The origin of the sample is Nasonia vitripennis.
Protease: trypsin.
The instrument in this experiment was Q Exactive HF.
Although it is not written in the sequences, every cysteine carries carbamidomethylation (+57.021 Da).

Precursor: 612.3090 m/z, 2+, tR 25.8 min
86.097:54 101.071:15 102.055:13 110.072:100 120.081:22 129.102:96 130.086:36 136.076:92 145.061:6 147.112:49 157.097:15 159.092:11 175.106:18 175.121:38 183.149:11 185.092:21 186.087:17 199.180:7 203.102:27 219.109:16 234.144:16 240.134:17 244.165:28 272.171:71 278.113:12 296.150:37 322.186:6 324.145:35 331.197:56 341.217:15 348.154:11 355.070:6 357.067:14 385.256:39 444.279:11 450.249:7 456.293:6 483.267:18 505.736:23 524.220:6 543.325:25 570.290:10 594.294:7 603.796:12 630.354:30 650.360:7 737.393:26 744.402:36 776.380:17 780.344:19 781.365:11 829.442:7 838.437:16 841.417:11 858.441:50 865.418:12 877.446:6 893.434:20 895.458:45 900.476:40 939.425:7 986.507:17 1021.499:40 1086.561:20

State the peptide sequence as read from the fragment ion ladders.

A precursor at m/z 612.3090 with charge 2+ means a neutral mass of 1222.603 Da.

For the y series, read from the C-terminus and start from water plus a proton (19.018):
y1 147.112: +128.094 = K
y2 234.144: +87.032 = S
y3 331.197: +97.053 = P
y4 444.279: +113.082 = L/I
y? 829.442: +385.163 = an unread stretch
y? 900.476: +71.034 = A
y? 1086.561: +186.085 = W
MH+ exceeds the last y ion by 137.05, corresponding to H

With a proton (1.007) as the starting point, the b ladder from the N-terminus reads:
b2 324.145: +323.138 = a gap consistent with H + W
b4 524.220: +200.075 = a gap consistent with A + E
b6 780.344: +256.124 = maybe Q + Q
b7 893.434: +113.090 = L/I
Between the last b ion and the whole peptide (MH+ - H2O): 312.17 = an unread stretch

From b 524.220, y 829.442 and the neutral mass: 129.04 = E

Combined: HWAE(256.124 Da)LPSK. These steps give only the mass of each gap. Mass does not tell L from I, so L stands for either.

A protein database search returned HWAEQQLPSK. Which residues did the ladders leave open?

256.124 = QQ (calculated 256.117)
Whole peptide: calculated 1222.609 Da, measured 1222.603.

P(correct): 0.99
Annotated peaks: 110.072 -> imm. H; 129.102 -> y1-H2O; 331.197 -> y3; 86.097 -> imm. L/I; 147.112 -> y1; 900.476 -> y8; 296.150 -> a2; 130.086 -> y1-NH3; 324.145 -> b2; 893.434 -> b7; 1086.561 -> y9; 780.344 -> b6; 234.144 -> y2; 101.071 -> imm. Q; 102.055 -> imm. E; 603.796 -> p-NH3^2; 444.279 -> y4; 159.092 -> imm. W; 829.442 -> y7; 524.220 -> b4
Likely co-fragmented peptide: TTYNNSSAIPR, 2+, precursor 612.30. Ions: 203.102 -> b2; 272.171 -> y2; 385.256 -> y3; 456.293 -> y4; 543.325 -> y5; 630.354 -> y6; 744.402 -> y7; 858.441 -> y8; 1021.499 -> y9